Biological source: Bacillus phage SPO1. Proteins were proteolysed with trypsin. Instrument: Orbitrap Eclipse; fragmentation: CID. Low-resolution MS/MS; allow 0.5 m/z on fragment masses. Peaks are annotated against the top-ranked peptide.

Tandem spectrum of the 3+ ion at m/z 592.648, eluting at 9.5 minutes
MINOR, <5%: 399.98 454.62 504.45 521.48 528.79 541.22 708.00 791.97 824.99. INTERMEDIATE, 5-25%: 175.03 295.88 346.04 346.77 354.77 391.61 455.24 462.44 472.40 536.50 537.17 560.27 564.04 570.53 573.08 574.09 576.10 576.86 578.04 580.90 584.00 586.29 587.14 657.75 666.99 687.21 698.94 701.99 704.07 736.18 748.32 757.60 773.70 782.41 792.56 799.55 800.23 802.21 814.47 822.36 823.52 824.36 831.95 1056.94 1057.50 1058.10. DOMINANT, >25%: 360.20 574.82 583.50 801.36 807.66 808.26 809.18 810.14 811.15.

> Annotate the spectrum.
y1 +R 175.03; y4 +TVS 462.44; y9 1057.50; b2(2+) +[TMTpro]-RE 295.88; b3(2+) +E 360.20; b8(2+) 657.75; b11(2+) +TVS 801.36; b4-NH3 799.55; b11-H2O(2+) 792.56

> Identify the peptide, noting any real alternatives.
  [TMTpro]-REEPQQQNTVSR (firm)